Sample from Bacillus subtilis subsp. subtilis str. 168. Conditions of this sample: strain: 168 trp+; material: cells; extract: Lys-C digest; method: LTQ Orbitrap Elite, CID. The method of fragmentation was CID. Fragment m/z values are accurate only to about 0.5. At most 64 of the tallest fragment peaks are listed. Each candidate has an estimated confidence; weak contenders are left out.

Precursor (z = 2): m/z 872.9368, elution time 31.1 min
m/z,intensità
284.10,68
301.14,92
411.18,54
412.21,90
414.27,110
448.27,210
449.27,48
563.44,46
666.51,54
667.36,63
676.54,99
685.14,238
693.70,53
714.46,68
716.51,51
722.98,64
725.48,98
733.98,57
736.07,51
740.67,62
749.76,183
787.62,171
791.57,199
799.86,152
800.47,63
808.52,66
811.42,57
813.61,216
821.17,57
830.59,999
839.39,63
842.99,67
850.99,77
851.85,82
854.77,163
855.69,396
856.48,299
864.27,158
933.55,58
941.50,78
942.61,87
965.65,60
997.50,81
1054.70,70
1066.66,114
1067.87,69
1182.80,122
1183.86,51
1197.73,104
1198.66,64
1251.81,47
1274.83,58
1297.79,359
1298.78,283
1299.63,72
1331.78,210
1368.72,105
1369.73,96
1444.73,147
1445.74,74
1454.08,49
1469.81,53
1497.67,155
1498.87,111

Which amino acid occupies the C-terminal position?
K, that is, lysine.

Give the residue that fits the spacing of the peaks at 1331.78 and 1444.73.
Gap: 112.95 | Match: leucine or isoleucine (L/I) | Residue mass: 113.08

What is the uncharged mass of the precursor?
With 1.00728 as the proton mass, (m/z − 1.00728) × 2 = 1743.859 Da.

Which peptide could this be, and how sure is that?
YHLGANRELQDAETK
Probability: 0.99

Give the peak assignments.
448.27 -> y4, 563.44 -> y5, 933.55 -> y8, 1274.83 -> y11, 1331.78 -> y12, 666.51 -> y12 2+, 1444.73 -> y13, 722.98 -> y13 2+, 791.57 -> y14 2+, 301.14 -> b2, 414.27 -> b3, 941.50 -> b8, 1054.70 -> b9, 1182.80 -> b10, 1297.79 -> b11, 1368.72 -> b12, 685.14 -> b12 2+, 1497.67 -> b13, 799.86 -> b14 2+, 1469.81 -> a13, 864.27 -> parent-H2O 2+, 449.27 -> y4 isotope, 1183.86 -> b10 isotope, 1298.78 -> b11 isotope, 1369.73 -> b12 isotope, 1445.74 -> y13 isotope